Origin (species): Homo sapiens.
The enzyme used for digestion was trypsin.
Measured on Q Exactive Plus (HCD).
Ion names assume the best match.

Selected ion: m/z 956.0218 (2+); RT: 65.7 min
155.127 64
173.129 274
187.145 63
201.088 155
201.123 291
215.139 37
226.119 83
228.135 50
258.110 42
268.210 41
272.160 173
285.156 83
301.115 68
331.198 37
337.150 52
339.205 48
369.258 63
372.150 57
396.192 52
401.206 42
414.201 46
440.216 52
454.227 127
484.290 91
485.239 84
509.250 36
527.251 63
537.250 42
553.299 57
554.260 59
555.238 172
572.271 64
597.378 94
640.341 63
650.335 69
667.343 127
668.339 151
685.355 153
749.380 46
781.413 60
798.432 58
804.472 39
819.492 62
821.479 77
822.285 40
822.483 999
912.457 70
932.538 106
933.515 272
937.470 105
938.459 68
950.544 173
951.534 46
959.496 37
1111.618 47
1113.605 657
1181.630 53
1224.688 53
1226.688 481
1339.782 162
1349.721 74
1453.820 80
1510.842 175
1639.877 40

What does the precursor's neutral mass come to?
The expression (m/z − 1.00728) × 2 evaluates to 1910.029 Da.

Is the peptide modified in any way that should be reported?
Yes, it is modified: a heavy SILAC label on K17.

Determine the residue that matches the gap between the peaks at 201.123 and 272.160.
The two peaks differ by 71.037; this matches alanine (A), residue mass 71.037.

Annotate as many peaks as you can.
m/z 822.483: y7
m/z 1113.605: y9
m/z 1226.688: y10
m/z 201.123: b2
m/z 173.129: a2
m/z 933.515: y8-NH3
m/z 1510.842: y13
m/z 272.160: b3
m/z 950.544: y8
m/z 555.238: b6-NH3
m/z 1339.782: y11
m/z 201.088: internal AE
m/z 685.355: b7
m/z 667.343: b7-H2O
m/z 932.538: y8-H2O
m/z 597.378: y5
m/z 484.290: y4
m/z 285.156: internal GNL
m/z 226.119: internal QP
m/z 1453.820: y12
m/z 301.115: internal EGN
m/z 155.127: y1
m/z 572.271: b6
m/z 369.258: y3
m/z 187.145: internal TL-CO
m/z 781.413: b8-NH3
m/z 554.260: b6-H2O
m/z 798.432: b8
m/z 372.150: internal AEGN
m/z 440.216: b5-H2O
m/z 228.135: internal NL
m/z 339.205: internal PQL
m/z 414.201: internal EGNL
m/z 401.206: b4
m/z 258.110: internal AEG
m/z 268.210: y2
m/z 1639.877: y14
m/z 804.472: y7-H2O
m/z 215.139: internal TL

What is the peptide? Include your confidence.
{"SLAEGNLLYQPQLDTLK(+8)": "confident, 99%"}

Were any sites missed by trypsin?
None.